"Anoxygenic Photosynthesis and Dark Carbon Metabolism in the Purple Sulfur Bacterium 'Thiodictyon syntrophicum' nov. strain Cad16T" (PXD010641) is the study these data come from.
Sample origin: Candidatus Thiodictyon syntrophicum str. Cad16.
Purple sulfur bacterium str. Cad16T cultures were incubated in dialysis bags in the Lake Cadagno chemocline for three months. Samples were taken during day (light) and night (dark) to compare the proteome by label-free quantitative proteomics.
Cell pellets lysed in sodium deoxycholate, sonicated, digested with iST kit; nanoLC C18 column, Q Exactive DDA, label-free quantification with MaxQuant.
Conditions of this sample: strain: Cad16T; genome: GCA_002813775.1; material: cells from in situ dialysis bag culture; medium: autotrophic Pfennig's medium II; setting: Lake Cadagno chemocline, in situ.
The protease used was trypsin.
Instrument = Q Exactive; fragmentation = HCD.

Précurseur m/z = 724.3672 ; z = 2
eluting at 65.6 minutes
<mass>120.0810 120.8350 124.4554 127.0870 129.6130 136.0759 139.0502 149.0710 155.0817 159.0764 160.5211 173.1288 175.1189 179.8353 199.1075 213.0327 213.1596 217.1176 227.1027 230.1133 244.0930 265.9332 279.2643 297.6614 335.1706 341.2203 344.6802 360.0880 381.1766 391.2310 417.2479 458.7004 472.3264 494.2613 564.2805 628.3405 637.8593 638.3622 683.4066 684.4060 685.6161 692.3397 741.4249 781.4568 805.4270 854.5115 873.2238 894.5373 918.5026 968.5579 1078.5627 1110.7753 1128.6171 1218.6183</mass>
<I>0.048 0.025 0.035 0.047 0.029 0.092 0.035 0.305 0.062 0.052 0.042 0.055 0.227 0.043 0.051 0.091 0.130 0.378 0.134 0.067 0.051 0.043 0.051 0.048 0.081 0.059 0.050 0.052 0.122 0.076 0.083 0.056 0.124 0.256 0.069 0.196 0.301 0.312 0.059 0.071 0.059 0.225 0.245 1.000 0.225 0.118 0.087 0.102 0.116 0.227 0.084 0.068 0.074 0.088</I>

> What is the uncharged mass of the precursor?
Mass (neutral) 1446.720 Da, computed as (m/z − 1.00728) × 2.

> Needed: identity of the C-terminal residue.
R = arginine.

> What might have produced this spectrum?
GATGENLLQM[Oxidation]LER
Confidence in the match: 99%

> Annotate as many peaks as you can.
y_1	175.1189
b_3	230.1133
y_3	417.2479
y_4	564.2805
y_5-64	628.3405
y_5	692.3397
y_6-64	741.4249
y_6	805.4270
y_7-64	854.5115
y_7	918.5026
y_8-64	968.5579
y_10	1218.6183

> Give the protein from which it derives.
Small ribosomal subunit protein uS4 (rpsD, A0A2K8UDT6), residues 84 to 96.

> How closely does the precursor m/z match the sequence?
The computed m/z is 724.3641; the error is therefore +4.3 ppm.